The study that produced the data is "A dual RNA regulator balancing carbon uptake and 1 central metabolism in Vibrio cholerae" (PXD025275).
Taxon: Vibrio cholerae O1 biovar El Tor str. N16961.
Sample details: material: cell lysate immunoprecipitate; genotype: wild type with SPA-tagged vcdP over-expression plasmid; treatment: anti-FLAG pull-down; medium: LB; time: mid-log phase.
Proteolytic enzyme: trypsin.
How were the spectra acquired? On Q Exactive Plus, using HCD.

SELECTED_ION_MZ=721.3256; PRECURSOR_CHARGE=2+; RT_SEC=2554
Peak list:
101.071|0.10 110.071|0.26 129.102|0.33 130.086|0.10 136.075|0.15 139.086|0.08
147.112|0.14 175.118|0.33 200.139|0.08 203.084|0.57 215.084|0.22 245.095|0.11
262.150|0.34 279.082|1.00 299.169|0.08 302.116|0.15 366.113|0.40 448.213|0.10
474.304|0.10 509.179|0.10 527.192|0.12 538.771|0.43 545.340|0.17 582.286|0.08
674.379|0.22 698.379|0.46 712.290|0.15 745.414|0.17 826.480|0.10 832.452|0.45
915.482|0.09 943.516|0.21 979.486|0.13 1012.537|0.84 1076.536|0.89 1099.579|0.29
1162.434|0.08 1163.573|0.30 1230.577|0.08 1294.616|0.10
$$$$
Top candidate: M(ox)MSPM(ox)SAEATVVR - medium or MM(ox)SPM(ox)SAEATVVR - very low
Same sequence; the site is what is uncertain.
Protein: Lon protease (lon, Q9KQS8)
Residues: 279-291
Taxon: Vibrio cholerae
Observed mass: 1440.637 Da
Annotated peaks (first sequence):
* 175.118 = y1
* 215.084 = b2-64
* 245.095 = PM(ox) internal
* 279.082 = b2
* 302.116 = b3-64
* 366.113 = b3
* 474.304 = y4
* 538.771 = y10^2
* 545.340 = y5
* 582.286 = y11^2
* 674.379 = y6
* 745.414 = y7
* 832.452 = y8
* 915.482 = y9-64
* 979.486 = y9
* 1012.537 = y10-64
* 1076.536 = y10
* 1163.573 = y11
* 1294.616 = y12